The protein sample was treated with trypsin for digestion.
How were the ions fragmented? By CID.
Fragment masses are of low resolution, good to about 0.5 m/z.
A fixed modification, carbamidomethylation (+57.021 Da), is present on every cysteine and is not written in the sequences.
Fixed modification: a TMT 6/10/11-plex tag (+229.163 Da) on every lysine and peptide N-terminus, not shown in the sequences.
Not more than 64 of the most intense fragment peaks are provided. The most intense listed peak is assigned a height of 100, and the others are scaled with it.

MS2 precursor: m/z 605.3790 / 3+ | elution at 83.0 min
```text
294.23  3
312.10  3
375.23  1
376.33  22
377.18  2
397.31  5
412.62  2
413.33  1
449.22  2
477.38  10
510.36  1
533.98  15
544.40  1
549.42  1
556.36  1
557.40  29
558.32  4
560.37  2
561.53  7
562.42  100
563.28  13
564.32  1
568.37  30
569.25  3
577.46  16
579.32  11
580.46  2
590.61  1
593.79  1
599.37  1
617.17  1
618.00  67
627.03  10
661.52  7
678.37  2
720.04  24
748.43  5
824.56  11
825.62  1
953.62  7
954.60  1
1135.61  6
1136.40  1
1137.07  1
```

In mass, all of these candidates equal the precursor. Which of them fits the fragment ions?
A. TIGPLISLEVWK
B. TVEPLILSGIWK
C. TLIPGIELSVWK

TLIPGIELSVWK, choice C. Matches (b and y ions) = 4 for A, 2 for B and 9 for C.

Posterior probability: 99%
Ions assigned: y1 376.33 | y1 13C 377.18 | b7(2+) 477.38 | b8(2+) 533.98 | b3 557.40 | b3 13C 558.32 | y2 562.42 | y2 13C 563.28 | b9-18(2+) 568.37 | b9(2+) 577.46 | b10-18(2+) 618.00 | b10(2+) 627.03 | y3 661.52 | b11(2+) 720.04 | y4 748.43 | b6 824.56 | b6 13C 825.62 | b7 953.62 | b7 13C 954.60